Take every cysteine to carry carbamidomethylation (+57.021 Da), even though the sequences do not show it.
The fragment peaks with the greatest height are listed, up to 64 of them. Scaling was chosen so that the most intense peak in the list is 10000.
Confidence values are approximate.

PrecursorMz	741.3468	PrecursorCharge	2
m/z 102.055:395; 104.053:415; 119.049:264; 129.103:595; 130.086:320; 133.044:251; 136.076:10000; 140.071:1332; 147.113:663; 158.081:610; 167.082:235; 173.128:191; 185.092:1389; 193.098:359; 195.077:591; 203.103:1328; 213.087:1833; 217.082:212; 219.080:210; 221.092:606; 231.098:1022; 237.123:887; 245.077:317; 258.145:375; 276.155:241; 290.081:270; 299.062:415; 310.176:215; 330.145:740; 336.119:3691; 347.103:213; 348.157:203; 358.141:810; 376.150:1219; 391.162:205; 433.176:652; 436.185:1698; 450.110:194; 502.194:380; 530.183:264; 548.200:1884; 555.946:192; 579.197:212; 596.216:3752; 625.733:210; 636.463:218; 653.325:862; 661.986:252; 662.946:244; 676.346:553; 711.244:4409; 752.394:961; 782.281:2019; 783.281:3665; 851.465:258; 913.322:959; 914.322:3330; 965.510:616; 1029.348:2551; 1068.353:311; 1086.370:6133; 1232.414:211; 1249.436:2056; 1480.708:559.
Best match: DENSANVVGGQTYK
Probability correct: 99%
Modifications: none
Molecular formula: C61H96N18O25
Monoisotopic mass: 1480.6794 Da
Error: -0.2 ppm
Matched intensity: 21%
Backbone bonds with an ion: 7 of 13
From protein: Amastin-like protein (Tb11.01.0100, Q384H3)
Position in protein: 36-49
Protein's organism: Trypanosoma brucei
Measured neutral mass: 1480.679 Da
Interpreted peaks: 147.113: y1 | 310.176: y2 | 653.325: y6 | 752.394: y7 | 851.465: y8 | 965.510: y9 | 245.077: b2 | 129.103: y1-H2O | 130.086: y1-NH3 | 217.082: a2 | 102.055: immonium E | 136.076: immonium Y

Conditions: Species of origin: Trypanosoma brucei. Conditions of this sample: material: cells; time: bloodstream form. The digesting enzyme was trypsin. Analysis was carried out on Q Exactive. Fragments with a clear isotope pattern were recalculated as singly charged ions.